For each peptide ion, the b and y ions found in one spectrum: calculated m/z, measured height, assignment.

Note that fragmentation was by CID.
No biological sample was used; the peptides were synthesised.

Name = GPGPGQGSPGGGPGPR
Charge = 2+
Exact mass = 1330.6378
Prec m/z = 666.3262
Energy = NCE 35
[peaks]
212.1030 6 (b3)
272.1717 8 (y2)
347.6852 4 (y8(2+))
366.1772 10 (b5)
391.2012 4 (y9(2+))
419.7119 2 (y10(2+))
426.2459 10 (y4)
483.2674 13 (y5)
494.2358 15 (b6)
512.2520 6 (y12(2+))
540.2889 10 (y6)
551.2573 17 (b7)
560.7783 56 (y13(2+))
589.2891 56 (y14(2+))
597.3104 13 (y7)
638.2892 44 (b8)
694.3631 79 (y8)
735.3420 2 (b9)
781.3951 19 (y9)
792.3635 6 (b10)
838.4166 100 (y10)
849.3849 8 (b11)
906.4064 2 (b12)
966.4752 17 (y11)
1003.4592 2 (b13)
1023.4966 12 (y12)
1060.4806 4 (b14)
1120.5494 8 (y13)
1157.5334 4 (b15)
1177.5708 12 (y14)

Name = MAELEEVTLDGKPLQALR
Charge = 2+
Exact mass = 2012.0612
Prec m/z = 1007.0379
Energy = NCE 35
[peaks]
332.1275 3 (b3)
359.2401 2 (y3)
445.2115 2 (b4)
487.2987 3 (y4)
574.2542 4 (b5)
600.3828 2 (y5)
655.8932 4 (y12(2+))
658.8237 3 (b12(2+))
697.4355 74 (y6)
703.2967 8 (b6)
720.4145 5 (y13(2+))
784.9358 4 (y14(2+))
802.3651 17 (b7)
825.5305 7 (y7)
841.4778 11 (y15(2+))
863.4400 1 (b16(2+))
882.5519 100 (y8)
903.4128 11 (b8)
905.9991 9 (y16(2+))
941.5176 3 (y17(2+))
997.5789 38 (y9)
1016.4969 4 (b9)
1110.6630 21 (y10)
1131.5238 12 (b10)
1188.5453 1 (b11)
1211.7107 45 (y11)
1310.7791 13 (y12)
1316.6403 4 (b12)
1439.8217 7 (y13)
1526.7771 3 (b14)
1568.8643 2 (y14)
1725.8728 1 (b16)
1838.9568 3 (b17)

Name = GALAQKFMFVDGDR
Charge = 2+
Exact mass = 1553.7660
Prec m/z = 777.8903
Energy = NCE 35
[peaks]
242.1499 6 (b3)
313.1870 12 (b4)
347.1674 40 (y3)
424.2284 4 (b8(2+))
441.2456 10 (b5)
462.1943 15 (y4)
557.7711 5 (y9(2+))
561.2627 14 (y5)
569.3406 6 (b6)
621.8004 5 (y10(2+))
657.3190 24 (y11(2+))
690.8345 2 (b13(2+))
708.3311 26 (y6)
713.8610 25 (y12(2+))
716.4090 21 (b7)
749.3796 3 (y13(2+))
839.3716 42 (y7)
847.4495 14 (b8)
986.4400 100 (y8)
994.5179 8 (b9)
1093.5863 12 (b10)
1114.5350 43 (y9)
1208.6133 37 (b11)
1242.5936 17 (y10)
1313.6307 8 (y11)
1380.6616 11 (b13)

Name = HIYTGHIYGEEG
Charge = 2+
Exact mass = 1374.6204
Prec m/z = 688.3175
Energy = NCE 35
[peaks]
205.0819 2 (y2)
251.1503 17 (b2)
355.1745 10 (b6(2+))
391.1460 3 (y4)
411.7165 8 (b7(2+))
414.2136 5 (b3)
431.1905 1 (y8(2+))
493.2481 12 (b8(2+))
515.2612 4 (b4)
521.7589 8 (b9(2+))
554.2093 19 (y5)
563.2460 2 (y10(2+))
572.2827 16 (b5)
586.2802 64 (b10(2+))
619.7880 1 (y11(2+))
650.8015 100 (b11(2+))
667.2933 14 (y6)
709.3416 13 (b6)
804.3522 5 (y7)
822.4257 33 (b7)
861.3737 4 (y8)
962.4214 7 (y9)
985.4890 18 (b8)
1042.5105 4 (b9)
1125.4847 38 (y10)
1171.5531 13 (b10)
1238.5688 6 (y11)

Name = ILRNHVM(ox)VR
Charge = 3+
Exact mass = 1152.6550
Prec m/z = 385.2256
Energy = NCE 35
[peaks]
175.1190 8 (y1)
227.1754 4 (b2)
260.6492 38 (y4(2+))
274.1874 15 (y2)
317.6928 88 (b5(2+))
329.1787 12 (y5(2+))
367.2270 100 (b6(2+))
421.2228 92 (y3)
440.7447 12 (b7(2+))
464.2507 46 (y7(2+))
490.2789 8 (b8(2+))
497.3195 8 (b4)
520.2912 92 (y4)
634.3784 62 (b5)

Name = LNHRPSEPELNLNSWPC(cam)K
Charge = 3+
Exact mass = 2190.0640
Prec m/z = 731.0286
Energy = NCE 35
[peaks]
228.1343 4 (b2)
261.1508 3 (b4(2+))
307.1435 8 (y2)
339.1574 3 (y5(2+))
353.1932 4 (b6(2+))
365.1932 10 (b3)
396.1789 5 (y6(2+))
404.1962 86 (y3)
417.7145 22 (b7(2+))
452.7209 5 (y7(2+))
466.2408 4 (b8(2+))
509.7424 5 (y8(2+))
521.2943 27 (b4)
530.7621 62 (b9(2+))
566.2844 25 (y9(2+))
587.3042 84 (b10(2+))
590.2755 25 (y4)
618.3470 37 (b5)
630.8057 8 (y10(2+))
644.3256 100 (b11(2+))
677.3076 34 (y5)
679.3321 62 (y11(2+))
700.8677 97 (b12(2+))
705.3791 21 (b6)
743.8534 3 (y12(2+))
757.8892 38 (b13(2+))
787.3694 14 (y13(2+))
791.3505 71 (y6)
801.4052 40 (b14(2+))
834.4217 38 (b7)
835.8958 34 (y14(2+))
894.4448 95 (b15(2+))
904.4346 33 (y7)
913.9464 10 (y15(2+))
931.4744 5 (b8)
942.9712 4 (b16(2+))
982.4758 49 (y16(2+))
1018.4775 52 (y8)
1022.9865 30 (b17(2+))
1039.4973 3 (y17(2+))
1060.5171 25 (b9)
1131.5615 14 (y9)
1173.6011 11 (b10)
1260.6041 5 (y10)
1287.6440 7 (b11)
1357.6569 11 (y11)

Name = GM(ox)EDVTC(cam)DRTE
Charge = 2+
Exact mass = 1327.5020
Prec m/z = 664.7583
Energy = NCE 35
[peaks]
205.0641 3 (b2)
249.1081 5 (y2)
334.1067 6 (b3)
405.2092 11 (y3)
449.1337 10 (b4)
520.2361 25 (y4)
540.7079 3 (b9(2+))
548.2021 36 (b5)
562.7299 5 (y9(2+))
591.2317 25 (b10(2+))
636.2476 2 (y10(2+))
649.2498 11 (b6)
680.2668 37 (y5)
781.3145 100 (y6)
809.2804 6 (b7)
880.3829 21 (y7)
924.3074 8 (b8)
995.4099 22 (y8)
1080.4084 16 (b9)
1124.4524 25 (y9)
1181.4562 2 (b10)

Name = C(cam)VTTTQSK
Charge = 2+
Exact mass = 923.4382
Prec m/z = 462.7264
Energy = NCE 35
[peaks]
232.1292 43 (y4(2+))
234.1448 4 (y2)
260.1064 28 (b2)
333.1768 4 (y6(2+))
361.1540 7 (b3)
362.2034 5 (y3)
382.7111 1 (y7(2+))
564.2988 12 (y5)
665.3464 100 (y6)
764.4149 1 (y7)
778.3400 1 (b7)

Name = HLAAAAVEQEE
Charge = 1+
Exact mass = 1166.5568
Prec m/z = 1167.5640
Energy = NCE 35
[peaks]
393.2245 3 (b4)
405.1616 2 (y3)
464.2616 10 (b5)
534.2042 1 (y4)
535.2987 24 (b6)
633.2726 3 (y5)
634.3671 49 (b7)
704.3098 4 (y6)
763.4097 49 (b8)
775.3469 6 (y7)
846.3840 7 (y8)
891.4683 52 (b9)
917.4211 12 (y9)
1020.5109 100 (b10)
1030.5051 3 (y10)